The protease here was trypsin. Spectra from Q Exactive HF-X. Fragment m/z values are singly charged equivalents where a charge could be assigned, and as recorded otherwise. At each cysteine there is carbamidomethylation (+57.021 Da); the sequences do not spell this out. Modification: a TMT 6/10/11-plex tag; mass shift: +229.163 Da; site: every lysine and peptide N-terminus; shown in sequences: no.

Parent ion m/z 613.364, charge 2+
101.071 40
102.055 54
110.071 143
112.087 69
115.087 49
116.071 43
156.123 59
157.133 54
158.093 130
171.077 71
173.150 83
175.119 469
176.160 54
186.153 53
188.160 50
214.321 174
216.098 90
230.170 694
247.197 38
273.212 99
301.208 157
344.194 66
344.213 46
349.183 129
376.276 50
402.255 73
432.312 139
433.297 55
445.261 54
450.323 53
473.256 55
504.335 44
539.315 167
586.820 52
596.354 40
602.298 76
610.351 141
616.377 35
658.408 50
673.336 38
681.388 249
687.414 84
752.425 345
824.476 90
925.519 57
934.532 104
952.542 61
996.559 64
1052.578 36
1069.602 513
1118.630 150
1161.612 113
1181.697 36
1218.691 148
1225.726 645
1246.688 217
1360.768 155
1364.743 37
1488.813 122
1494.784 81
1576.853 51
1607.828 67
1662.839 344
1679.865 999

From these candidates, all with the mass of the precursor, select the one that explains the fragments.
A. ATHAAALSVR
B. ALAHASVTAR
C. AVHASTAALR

A
Looking at matched b and y ions, we get 13 for A, 3 for B and 3 for C.

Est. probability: 0.99
Marked peaks: [(110.07, "immonium H"), (112.09, "immonium R-NH3"), (158.09, "y1-NH3"), (175.12, "y1"), (230.17, "tag ion"), (273.21, "a1"), (301.21, "b1"), (344.19, "y3-NH3"), (344.21, "y7++"), (402.26, "b2"), (539.32, "b3"), (610.35, "b4"), (616.38, "y6"), (681.39, "b5"), (687.41, "y7"), (752.43, "b6"), (824.48, "y8"), (925.52, "y9"), (934.53, "b8-H2O"), (952.54, "b8"), (1225.73, "p")]